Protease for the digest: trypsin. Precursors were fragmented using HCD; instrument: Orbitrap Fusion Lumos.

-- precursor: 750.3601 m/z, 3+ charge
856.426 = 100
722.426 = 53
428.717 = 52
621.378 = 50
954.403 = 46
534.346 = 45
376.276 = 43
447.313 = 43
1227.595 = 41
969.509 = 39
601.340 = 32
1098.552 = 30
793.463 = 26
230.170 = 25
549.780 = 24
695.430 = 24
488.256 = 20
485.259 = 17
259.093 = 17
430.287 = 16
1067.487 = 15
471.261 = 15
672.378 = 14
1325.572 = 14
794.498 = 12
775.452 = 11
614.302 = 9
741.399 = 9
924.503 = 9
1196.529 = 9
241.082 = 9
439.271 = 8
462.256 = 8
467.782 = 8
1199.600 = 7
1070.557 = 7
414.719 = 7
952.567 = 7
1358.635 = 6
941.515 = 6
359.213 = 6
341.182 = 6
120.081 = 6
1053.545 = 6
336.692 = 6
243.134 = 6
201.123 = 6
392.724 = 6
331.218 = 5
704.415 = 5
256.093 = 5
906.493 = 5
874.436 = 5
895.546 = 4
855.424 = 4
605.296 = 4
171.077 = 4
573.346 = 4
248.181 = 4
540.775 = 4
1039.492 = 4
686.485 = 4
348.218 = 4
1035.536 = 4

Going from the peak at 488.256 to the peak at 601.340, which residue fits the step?
Spacing 113.084 -> leucine or isoleucine (L/I), residue mass 113.084.

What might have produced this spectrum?
(tmt)-EELAS(ph)DLEEMATSSAK(tmt) 0.99

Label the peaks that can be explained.
376.276 -> y1 | 447.313 -> y2 | 534.346 -> y3 | 621.378 -> y4 | 722.426 -> y5 | 793.463 -> y6 | 924.503 -> y7 | 1053.545 -> y8 | 359.213 -> b1 | 488.256 -> b2 | 601.340 -> b3 | 672.378 -> b4 | 954.403 -> b6 | 1067.487 -> b7 | 1196.529 -> b8 | 1325.572 -> b9 | 430.287 -> y2-NH3 | 704.415 -> y5-H2O | 775.452 -> y6-H2O | 906.493 -> y7-H2O | 1035.536 -> y8-H2O | 741.399 -> b5-H3PO4 | 856.426 -> b6-H3PO4 | 969.509 -> b7-H3PO4 | 1098.552 -> b8-H3PO4 | 1227.595 -> b9-H3PO4 | 1358.635 -> b10-H3PO4 | 331.218 -> a1 | 573.346 -> a3 | 1039.492 -> a7 | 241.082 -> internal EE-H2O | 243.134 -> internal EL | 259.093 -> internal EE | 230.170 -> tag ion

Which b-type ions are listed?
b1, b2, b3, b4, b6, b7, b8 and b9.